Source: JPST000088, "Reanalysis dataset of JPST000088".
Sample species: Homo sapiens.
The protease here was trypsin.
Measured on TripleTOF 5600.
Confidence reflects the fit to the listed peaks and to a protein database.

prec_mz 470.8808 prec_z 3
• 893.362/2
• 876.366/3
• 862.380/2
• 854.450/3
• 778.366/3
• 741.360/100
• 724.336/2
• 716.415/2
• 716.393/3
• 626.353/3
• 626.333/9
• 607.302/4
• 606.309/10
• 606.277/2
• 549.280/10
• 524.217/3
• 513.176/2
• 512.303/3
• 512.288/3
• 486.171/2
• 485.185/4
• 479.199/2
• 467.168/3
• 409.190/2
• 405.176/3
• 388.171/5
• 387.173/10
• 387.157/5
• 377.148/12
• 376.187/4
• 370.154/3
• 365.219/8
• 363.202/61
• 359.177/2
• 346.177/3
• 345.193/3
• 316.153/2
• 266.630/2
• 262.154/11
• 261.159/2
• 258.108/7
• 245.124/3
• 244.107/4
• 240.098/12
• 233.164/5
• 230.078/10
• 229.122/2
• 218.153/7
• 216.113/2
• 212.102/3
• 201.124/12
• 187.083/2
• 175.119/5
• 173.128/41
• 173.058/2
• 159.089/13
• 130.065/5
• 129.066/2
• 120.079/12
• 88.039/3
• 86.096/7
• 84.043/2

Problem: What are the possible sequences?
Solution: EQFLDGDGWTSR
Certainty: near certain, 99%
Alternatives: nothing close

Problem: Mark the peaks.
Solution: 363.20 is y3, 159.09 is imm. W, 240.10 is b2-H2O, 120.08 is imm. F, 262.15 is y2, 549.28 is y4, 606.31 is y5, 387.17 is b3-H2O, 230.08 is internal GDG, 258.11 is b2, 86.10 is imm. L/I, 175.12 is y1, 376.19 is internal FLD, 346.18 is y3-NH3, 405.18 is b3, 345.19 is y3-H2O, 88.04 is imm. D, 245.12 is y2-NH3, 266.63 is y4-NH3^2, 893.36 is y8

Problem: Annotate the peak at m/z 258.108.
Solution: Ion: b2. m/z: 258.108. Corresponds to the first 2 residues (EQ), charge 1+.

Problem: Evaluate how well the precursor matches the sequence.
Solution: The calculated value is m/z 470.8810, and the resulting error is -0.4 ppm.

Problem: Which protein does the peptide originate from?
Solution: Calreticulin (CALR, P27797), residues 25 to 36.

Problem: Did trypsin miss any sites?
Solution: No site was missed.